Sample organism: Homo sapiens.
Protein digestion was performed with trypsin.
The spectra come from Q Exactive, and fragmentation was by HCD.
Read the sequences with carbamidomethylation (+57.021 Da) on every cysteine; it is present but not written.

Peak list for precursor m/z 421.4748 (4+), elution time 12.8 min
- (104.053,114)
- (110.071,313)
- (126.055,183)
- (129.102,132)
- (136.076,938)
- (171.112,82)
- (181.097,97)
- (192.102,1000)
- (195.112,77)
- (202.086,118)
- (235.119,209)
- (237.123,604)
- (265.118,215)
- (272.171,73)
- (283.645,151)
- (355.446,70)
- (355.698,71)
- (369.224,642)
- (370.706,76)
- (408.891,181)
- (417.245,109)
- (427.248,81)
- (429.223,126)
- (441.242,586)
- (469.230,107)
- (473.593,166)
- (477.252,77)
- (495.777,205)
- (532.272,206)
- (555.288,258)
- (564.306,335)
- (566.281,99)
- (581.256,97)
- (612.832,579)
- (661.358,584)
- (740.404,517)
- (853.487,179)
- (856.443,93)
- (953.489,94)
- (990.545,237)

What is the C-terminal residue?
P (proline).

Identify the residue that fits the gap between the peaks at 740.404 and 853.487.
For a gap of 113.083, the match is leucine or isoleucine (L/I), with residue mass 113.084.

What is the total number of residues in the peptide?
Length: 15 residues.

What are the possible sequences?
YTPPPHHIGKGEPRP [firm]

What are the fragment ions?
y_2+	272.171
y_3+	369.224
y_5+	555.288
y_7+	740.404
y_7++	370.706
y_8+	853.487
y_8++	427.248
y_9+	990.545
y_9++	495.777
y_10++	564.306
y_11++	612.832
y_11+++	408.891
y_12++	661.358
y_12+++	441.242
y_13+++	473.593
y_13++++	355.446
b_2+	265.118
a_2+	237.123
int(IG)	171.112
int(PP)	195.112
int(PH)	235.119
int(PPPH)	429.223
int(PPHH)	469.230
int(PPPHH)	566.281
Imm-H	110.071
Imm-Y	136.076
y_13++++ M+1	355.698